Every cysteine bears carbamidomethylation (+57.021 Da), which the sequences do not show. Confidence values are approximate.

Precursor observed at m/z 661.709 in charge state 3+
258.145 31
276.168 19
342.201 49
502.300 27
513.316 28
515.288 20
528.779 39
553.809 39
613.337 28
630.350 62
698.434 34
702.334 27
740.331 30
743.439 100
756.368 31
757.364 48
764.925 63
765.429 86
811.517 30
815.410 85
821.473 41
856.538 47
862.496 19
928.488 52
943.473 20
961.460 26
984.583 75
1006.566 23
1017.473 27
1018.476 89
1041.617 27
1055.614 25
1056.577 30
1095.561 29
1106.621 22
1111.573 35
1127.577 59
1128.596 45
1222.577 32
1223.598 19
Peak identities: 502.300 = y(4), 630.350 = y(5) +Q, 743.439 = y(6) +L, 856.538 = y(7) +L, 984.583 = y(9) +GA, 1055.614 = y(10) +A, 702.334 = b(6), 815.410 = b(7) +L, 928.488 = b(8) +L, 528.779 = b(10)^2 +AG, 1127.577 = b(11) +A, 258.145 = y(2)-NH3, 613.337 = y(5)-NH3, 342.201 = internal DLL
Candidate: MADRDLLLAGALLQQVQK (confidence 99%)
Calculated mass: 1982.0983 Da | Share of listed intensity explained: 44% | From protein: OB-fold nucleic acid binding domain protein (MXAN_2808, Q1D8J8) | Protein positions: 228-245 | Taxon: Myxococcus xanthus | Observed mass: 1982.105 Da | Specificity: one end was not made by the enzyme

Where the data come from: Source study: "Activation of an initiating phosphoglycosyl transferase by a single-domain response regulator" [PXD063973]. Taxonomy: Myxococcus xanthus DK 1622. Experimental condition: strain: DK1622 background; material: cells. Digestion protease: trypsin. Spectra were acquired by HCD fragmentation; the instrument was Orbitrap Exploris 480.